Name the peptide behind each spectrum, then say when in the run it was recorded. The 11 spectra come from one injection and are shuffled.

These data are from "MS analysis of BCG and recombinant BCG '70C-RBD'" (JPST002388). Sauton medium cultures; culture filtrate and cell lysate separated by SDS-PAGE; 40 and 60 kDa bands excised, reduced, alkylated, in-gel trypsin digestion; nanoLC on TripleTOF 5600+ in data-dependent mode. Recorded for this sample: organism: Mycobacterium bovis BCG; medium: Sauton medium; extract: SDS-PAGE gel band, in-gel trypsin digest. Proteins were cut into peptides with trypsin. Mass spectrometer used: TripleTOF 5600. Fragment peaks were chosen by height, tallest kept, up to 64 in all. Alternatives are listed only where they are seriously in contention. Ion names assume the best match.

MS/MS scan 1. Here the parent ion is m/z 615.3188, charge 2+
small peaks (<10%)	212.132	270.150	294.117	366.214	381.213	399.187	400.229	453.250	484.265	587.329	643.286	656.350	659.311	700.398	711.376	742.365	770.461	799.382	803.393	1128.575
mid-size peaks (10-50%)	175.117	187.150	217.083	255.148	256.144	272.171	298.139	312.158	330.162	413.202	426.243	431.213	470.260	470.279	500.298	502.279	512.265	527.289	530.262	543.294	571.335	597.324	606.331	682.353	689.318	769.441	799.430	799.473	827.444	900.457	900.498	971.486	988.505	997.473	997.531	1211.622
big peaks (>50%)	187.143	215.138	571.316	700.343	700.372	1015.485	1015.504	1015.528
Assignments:
y1	175.117
y2	272.171
y4	470.279
y5	571.316
y6	700.372
y7	799.430
y9	1015.504
y10	1128.575
b2	215.138
b3	330.162
b4	431.213
y2-NH3	255.148
y4-NH3	453.250
y6-H2O	682.353
b3-H2O	312.158
b4-H2O	413.202
b5-H2O	512.265
b7-H2O	742.365
a2	187.143
internal DT	217.083
Sequence: TLDTVETPTPR (confident, 99%)
tR = 15.1 min

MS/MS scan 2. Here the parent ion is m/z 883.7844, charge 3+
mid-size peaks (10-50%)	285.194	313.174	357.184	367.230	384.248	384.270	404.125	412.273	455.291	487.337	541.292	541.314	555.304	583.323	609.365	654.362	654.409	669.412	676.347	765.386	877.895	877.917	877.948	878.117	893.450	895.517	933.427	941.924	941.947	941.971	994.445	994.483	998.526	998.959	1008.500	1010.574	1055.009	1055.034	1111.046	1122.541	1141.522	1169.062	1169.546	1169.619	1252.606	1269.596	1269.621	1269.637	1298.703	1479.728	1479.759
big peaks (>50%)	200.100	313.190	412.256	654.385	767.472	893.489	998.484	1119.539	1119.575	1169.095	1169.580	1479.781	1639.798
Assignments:
y4	487.337
y8	893.489
y9	1008.500
y10	1122.541
y11	1269.621
y13	1479.759
y14	1639.798
y15^2	877.917
y16^2	941.947
y17^2	998.484
y18^2	1055.034
y19^2	1119.539
y20^2	1169.095
b3	200.100
b4	313.190
b5	412.256
b6	541.292
b7	654.385
b8	767.472
b9	895.517
y11-NH3	1252.606
y16-NH3^2	933.427
y19-NH3^2	1111.046
a4	285.194
p-NH3^3	878.117
internal QDC[+57.0215]	404.125
internal LVEI	455.291
Sequence: GAALVEILQDC[+57.0215]PIFNDGSFDALRK (confident, 99%)
tR = 26.2 min

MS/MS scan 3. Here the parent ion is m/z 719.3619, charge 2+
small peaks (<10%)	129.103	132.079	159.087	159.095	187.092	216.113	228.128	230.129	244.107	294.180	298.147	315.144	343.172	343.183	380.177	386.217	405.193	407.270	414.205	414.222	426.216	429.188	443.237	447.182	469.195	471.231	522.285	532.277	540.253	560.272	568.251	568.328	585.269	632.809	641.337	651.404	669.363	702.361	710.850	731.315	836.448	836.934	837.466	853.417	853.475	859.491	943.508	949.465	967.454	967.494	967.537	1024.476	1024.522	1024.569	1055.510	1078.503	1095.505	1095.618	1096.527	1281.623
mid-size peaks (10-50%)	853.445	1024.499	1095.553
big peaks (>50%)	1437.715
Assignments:
y2	294.180
y3	407.270
y4	522.285
y5	669.363
y7	853.445
y8	967.494
y9	1024.499
y10	1095.553
y11	1281.623
b3	343.172
b4	414.222
b5	471.231
b6	585.269
y8-H2O	949.465
y10-NH3	1078.503
y11-NH3^2	632.809
b6-NH3	568.251
a2	129.103
a4	386.217
a5	443.237
p-NH3^2	710.850
p	1437.715
internal GWA	315.144
internal WAGN	429.188
internal PSFDL	560.272
Sequence: VGWAGNPSFDLFK (confident, 99%)
tR = 24.4 min

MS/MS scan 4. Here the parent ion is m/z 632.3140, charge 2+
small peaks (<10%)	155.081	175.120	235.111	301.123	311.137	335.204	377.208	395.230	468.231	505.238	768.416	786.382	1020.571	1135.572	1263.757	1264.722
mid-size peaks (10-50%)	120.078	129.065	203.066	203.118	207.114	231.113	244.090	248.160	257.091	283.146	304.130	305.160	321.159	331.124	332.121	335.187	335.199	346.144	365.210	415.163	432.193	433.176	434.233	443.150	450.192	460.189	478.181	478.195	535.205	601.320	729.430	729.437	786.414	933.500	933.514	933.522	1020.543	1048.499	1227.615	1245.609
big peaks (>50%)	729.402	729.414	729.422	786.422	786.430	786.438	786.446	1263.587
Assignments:
y2	248.160
y3	335.187
y7	729.414
y7^2	365.210
y8	786.438
y9	933.500
y10	1020.543
y11	1135.572
b2	129.065
b3	244.090
b4	331.124
b5	478.195
b6	535.205
y8-H2O	768.416
b5-H2O	460.189
internal PPSI	395.230
imm(F)	120.078
Sequence: GADSFGPPSISTK (confident, 99%)
tR = 17.4 min

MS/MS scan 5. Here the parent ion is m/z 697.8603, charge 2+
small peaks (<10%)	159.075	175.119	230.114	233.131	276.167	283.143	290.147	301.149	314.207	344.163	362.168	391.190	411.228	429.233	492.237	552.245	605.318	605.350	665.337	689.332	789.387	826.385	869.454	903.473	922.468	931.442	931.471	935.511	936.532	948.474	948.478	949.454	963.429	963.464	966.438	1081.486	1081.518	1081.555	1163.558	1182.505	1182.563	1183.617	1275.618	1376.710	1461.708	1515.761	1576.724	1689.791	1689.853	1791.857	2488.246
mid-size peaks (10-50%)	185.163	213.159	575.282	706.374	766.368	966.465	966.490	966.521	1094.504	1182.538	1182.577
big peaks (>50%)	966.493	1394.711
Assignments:
y1	175.119
y2	290.147
y3	391.190
y4	492.237
y5	605.318
y6	706.374
y8	966.490
y9	1081.518
y10	1182.563
b2	213.159
b3	314.207
b4	429.233
b8	903.473
y8-H2O	948.478
y8-NH3	949.454
b4-H2O	411.228
a2	185.163
p	1394.711
internal PYT-H2O	344.163
internal PYT	362.168
Sequence: LVTDPYTLTTDR (confident, 99%)
tR = 18.8 min

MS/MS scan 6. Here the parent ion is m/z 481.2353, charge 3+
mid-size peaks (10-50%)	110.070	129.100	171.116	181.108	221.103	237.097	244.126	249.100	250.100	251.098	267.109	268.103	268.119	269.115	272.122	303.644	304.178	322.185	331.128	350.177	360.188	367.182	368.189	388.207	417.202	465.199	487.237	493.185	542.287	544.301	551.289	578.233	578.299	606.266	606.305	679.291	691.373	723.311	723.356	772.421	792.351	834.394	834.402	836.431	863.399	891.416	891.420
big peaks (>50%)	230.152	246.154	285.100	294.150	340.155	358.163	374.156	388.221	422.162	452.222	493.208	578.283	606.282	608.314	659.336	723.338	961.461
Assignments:
y2	294.150
y4	452.222
y5	551.289
y6	608.314
y7	723.338
y8	836.431
b2	285.100
b3	422.162
b5	606.282
b5^2	303.644
b6^2	360.188
b7	834.394
b8	891.416
y2-CH4SO	230.152
y4-CH4SO	388.221
y7-CH4SO	659.336
y8-CH4SO	772.421
b2-CH4SO	221.103
b3-CH4SO	358.163
b5-CH4SO	542.287
imm(H)	110.070
Sequence: M[+15.9949]HHALIDGVSAM[+15.9949]K (confident, 99%)
tR = 13.0 min

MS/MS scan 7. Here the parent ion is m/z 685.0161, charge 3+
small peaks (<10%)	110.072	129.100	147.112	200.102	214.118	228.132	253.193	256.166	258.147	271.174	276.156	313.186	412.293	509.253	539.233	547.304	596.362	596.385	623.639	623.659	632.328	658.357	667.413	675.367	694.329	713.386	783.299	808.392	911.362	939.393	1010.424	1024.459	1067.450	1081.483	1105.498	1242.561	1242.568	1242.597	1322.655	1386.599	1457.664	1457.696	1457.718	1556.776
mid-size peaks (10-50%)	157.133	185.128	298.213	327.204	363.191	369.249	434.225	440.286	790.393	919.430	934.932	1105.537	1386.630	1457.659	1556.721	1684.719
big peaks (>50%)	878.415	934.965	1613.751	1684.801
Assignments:
y1	147.112
y2	276.156
y3	363.191
y4	434.225
y5	547.304
y6	675.367
y7	790.393
y8	919.430
y10	1242.568
y12	1386.630
y13	1457.664
y14	1556.721
y15	1613.751
y16	1684.801
y17^2	878.415
y18^2	934.965
y18^3	623.639
b2	185.128
b3	298.213
b4	369.249
b5	440.286
b7	596.385
b8	667.413
b13^2	632.328
y2-H2O	258.147
a2	157.133
a5	412.293
internal AAG	200.102
internal AGV	228.132
internal IAA	256.166
internal QLA	313.186
imm(H)	110.072
Sequence: ALIAAGVAGSHWEDQLASEK (confident, 99%)
tR = 20.2 min

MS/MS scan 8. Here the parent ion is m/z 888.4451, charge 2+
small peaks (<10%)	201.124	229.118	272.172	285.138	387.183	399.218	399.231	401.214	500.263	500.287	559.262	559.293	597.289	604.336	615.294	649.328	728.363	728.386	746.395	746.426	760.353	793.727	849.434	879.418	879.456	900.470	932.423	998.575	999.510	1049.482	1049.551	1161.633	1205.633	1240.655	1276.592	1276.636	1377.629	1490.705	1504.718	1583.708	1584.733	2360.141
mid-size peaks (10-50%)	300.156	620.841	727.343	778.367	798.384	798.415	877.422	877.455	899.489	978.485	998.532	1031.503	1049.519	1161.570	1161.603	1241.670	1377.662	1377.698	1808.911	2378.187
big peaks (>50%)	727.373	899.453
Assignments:
y2	272.172
y3	401.214
y5	559.293
y7	727.373
y8	798.415
y9	899.453
y10	998.532
y11	1161.603
y12	1276.636
y13	1377.662
b2	229.118
b3	300.156
b4	399.218
b5	500.263
b6	615.294
b7	778.367
b8	877.422
b9	978.485
b10	1049.519
b15	1504.718
b6-H2O	597.289
b7-H2O	760.353
b10-H2O	1031.503
a2	201.124
a8	849.434
p-H2O^2	879.456
Sequence: DIAVTDYVTAPAGTEPR (confident, 99%)
tR = 19.8 min

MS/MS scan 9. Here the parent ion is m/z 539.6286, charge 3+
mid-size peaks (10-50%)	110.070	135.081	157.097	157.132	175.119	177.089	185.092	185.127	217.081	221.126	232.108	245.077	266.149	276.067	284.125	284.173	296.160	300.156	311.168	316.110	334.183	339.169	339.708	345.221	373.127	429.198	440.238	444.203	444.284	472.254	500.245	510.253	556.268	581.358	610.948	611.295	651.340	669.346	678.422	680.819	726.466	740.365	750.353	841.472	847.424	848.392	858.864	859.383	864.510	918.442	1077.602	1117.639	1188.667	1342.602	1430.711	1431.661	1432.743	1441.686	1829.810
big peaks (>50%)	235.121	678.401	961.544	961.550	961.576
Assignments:
y1	175.119
y3	345.221
y4	444.284
y5	581.358
y6	678.401
y6^2	339.708
y8	864.510
y9	961.550
y11	1117.639
y12	1188.667
y14	1432.743
b2	185.127
b3	300.156
b4	429.198
a2	157.132
internal ADE	316.110
internal VPH	334.183
imm(H)	110.070
Sequence: LADEAGVPSVPHVIGR (confident, 99%)
tR = 18.2 min

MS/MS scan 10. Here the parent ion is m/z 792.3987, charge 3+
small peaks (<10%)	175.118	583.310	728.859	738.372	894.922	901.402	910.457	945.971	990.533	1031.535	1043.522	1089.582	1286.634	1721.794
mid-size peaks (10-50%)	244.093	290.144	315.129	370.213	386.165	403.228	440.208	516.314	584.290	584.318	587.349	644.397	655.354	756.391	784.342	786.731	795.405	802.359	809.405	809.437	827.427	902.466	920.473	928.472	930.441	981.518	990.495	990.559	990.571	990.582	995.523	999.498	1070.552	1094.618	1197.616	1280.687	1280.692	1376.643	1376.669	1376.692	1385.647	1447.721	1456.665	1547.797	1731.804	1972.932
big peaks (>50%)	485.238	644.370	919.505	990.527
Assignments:
y1	175.118
y2	290.144
y3	403.228
y4	516.314
y5	587.349
y6	644.370
y8	919.505
y9	990.533
y13	1376.669
y14	1447.721
y19^2	945.971
y20^2	995.523
b3	244.093
b4	315.129
b5	386.165
b6	485.238
b8	655.354
b9	756.391
b10	827.427
b11	928.472
b12	999.498
b16	1385.647
b17	1456.665
b19	1731.804
b22	1972.932
y8-NH3	902.466
b9-H2O	738.372
b10-H2O	809.405
b11-H2O	910.457
b12-H2O	981.518
p-NH3^3	786.731
Sequence: DAGAAVVATATAGDDVAQFGAILDR (confident, 99%)
tR = 25.8 min

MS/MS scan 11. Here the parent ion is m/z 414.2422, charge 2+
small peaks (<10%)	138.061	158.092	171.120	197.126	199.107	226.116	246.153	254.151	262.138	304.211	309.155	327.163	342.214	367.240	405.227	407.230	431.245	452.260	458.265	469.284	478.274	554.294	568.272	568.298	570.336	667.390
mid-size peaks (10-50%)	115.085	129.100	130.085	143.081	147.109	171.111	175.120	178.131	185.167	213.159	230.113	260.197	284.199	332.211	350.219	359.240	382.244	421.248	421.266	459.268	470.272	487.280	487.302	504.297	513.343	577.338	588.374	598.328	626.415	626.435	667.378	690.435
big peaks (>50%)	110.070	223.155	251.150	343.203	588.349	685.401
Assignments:
y2	260.197
y3	407.230
y4	478.274
y5	577.338
y6	690.435
b2	251.150
b3	350.219
b4	421.248
b5	568.298
y1-NH3	130.085
y5-CH4SO	513.343
b3-H2O	332.211
b5-CH4SO	504.297
a2	223.155
p-CH4SO^2	382.244
internal LVA	284.199
imm(H)	110.070
Sequence: HLVAM[+15.9949]IK (confident, 99%)
tR = 12.1 min